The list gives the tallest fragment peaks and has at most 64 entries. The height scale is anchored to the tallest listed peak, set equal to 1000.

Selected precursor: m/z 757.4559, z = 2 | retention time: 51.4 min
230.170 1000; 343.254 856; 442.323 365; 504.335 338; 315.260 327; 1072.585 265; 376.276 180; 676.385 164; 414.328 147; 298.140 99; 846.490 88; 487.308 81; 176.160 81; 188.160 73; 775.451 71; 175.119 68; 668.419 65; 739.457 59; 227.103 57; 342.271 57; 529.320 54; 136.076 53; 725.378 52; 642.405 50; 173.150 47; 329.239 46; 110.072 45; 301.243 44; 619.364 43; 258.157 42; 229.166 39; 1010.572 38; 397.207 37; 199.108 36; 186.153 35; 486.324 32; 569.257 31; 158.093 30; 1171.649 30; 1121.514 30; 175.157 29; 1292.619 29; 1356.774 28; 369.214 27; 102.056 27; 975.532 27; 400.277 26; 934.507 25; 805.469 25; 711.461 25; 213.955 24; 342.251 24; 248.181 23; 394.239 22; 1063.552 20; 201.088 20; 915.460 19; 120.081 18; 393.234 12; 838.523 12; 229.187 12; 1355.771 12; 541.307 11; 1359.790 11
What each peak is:
mz,ion
102.06,E immonium
199.11,internal-PE-CO
201.09,internal-EA
227.10,internal-PE
230.17,cleaved tag
298.14,internal-PEA
315.26,a1
343.25,b1
376.28,y1
397.21,internal-VPEA
414.33,a2
442.32,b2
486.32,y2-H2O
487.31,y2-NH3
504.34,y2
569.26,internal-PEAVGD
619.36,y3
668.42,b4
676.39,y4
711.46,a5
739.46,b5
775.45,y5
838.52,b6
846.49,y6
975.53,y7
1010.57,b8
1072.59,y8
1171.65,y9
Possible peptides:
1. (+229.16)-LVPEAVGDQK(+229.16) [0.99]
Elemental formula: C62[13C]8H118N14[15N]2O20; Calculated monoisotopic mass: 1512.8917 Da; Backbone bonds with an ion: 9 of 9; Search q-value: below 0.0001; Protein: Cysteine--tRNA ligase, cytoplasmic (Cars1, Q9ER72); Protein's organism: Mus musculus; Observed mass: 1512.897 Da; Order taken from the database: none
Probable second peptide in the scan: (+229.16)-VAELYEEEM(+15.99)R (2+), giving y1 175.12, b2 400.28, b3 529.32, b4 642.41, b5 805.47, b6 934.51, b7 1063.55

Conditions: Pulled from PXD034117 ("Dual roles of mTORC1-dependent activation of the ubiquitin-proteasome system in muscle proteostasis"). organism=Mus musculus. Digestion enzyme: trypsin. Analysis was carried out on Q Exactive HF.